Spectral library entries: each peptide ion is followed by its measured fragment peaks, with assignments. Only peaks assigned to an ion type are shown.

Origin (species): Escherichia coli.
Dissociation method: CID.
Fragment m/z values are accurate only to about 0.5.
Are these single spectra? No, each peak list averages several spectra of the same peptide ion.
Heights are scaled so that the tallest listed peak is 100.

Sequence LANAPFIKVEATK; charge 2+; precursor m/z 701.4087
299.10 <8> = b3
319.20 <6> = y3
342.10 <9> = a4
370.10 <10> = b4
371.20 <2> = b4 13C
448.30 <5> = y4
517.00 <30> = y9²⁺
529.30 <2> = y5-H2O
547.30 <8> = y5
552.50 <11> = y10²⁺
597.20 <2> = b6-NH3
609.50 <50> = y11²⁺
645.00 <19> = y12²⁺
657.30 <3> = y6-H2O
675.30 <13> = y6
676.30 <3> = y6 13C
692.60 <22> = p-H2O²⁺
710.40 <2> = b7-NH3
727.30 <3> = b7
788.40 <5> = y7
935.40 <4> = y8
954.50 <4> = b9
955.50 <2> = b9 13C
1014.40 <6> = y9-H2O
1032.40 <100> = y9
1033.50 <47> = y9 13C
1083.50 <8> = b10
1084.40 <4> = b10 13C
1154.40 <5> = b11
1155.60 <2> = b11 13C
1217.60 <4> = y11
1218.60 <2> = y11 13C
1255.50 <4> = b12
1256.50 <2> = b12 13C
Confidence: very high